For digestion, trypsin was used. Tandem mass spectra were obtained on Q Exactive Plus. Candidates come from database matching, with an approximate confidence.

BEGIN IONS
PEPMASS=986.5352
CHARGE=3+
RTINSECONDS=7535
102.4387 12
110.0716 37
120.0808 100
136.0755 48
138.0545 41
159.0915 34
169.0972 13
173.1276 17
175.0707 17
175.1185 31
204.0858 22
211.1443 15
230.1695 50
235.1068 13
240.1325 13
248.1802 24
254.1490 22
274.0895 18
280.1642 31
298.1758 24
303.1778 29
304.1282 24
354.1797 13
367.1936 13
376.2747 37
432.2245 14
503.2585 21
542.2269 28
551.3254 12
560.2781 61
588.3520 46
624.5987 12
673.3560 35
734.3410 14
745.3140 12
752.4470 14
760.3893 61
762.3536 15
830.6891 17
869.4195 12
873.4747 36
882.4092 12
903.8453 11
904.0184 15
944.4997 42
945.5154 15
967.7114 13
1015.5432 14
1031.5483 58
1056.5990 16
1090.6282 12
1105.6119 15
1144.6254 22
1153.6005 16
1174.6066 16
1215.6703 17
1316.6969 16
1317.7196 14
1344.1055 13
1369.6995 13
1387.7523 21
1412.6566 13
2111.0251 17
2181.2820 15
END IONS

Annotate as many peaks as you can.
y_1 +R = 175.1185, y_2 +Q = 303.1778, y_3 +E = 432.2245, y_4 +A = 503.2585, y_5 +G = 560.2781, y_6 +L = 673.3560, y_7 +S = 760.3893, y_8 +L = 873.4747, y_9 +A = 944.4997, y_10 +S = 1031.5483, y_11 +L = 1144.6254, y_12 +A = 1215.6703, y_13 +T = 1316.6969, y_14 +A = 1387.7523, b_2 +SS = 175.0707, b_8 = 762.3536, b_12 = 1174.6066, b_3-H2O = 304.1282, b_8-NH3 = 745.3140, a_8 = 734.3410, internal-PA = 169.0972, internal-PL = 211.1443, internal-SF = 235.1068, internal-PAA = 240.1325, internal-LSP-H2O = 280.1642, internal-LSP = 298.1758, F immonium = 120.0808

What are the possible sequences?
SSFSPAANVLLSPLSVATALSALSLGAEQR (99%)

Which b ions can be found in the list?
b2, b8 and b12.

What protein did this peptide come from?
Serpin family F member 1 (SERPINF1, A0A8C0PWC9), residues 70 to 99.

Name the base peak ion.
Assignment for m/z 120.0808: F immonium, i.e. the immonium ion of phenylalanine.

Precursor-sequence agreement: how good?
With a calculated m/z of 986.5363, the error comes to -1.1 ppm.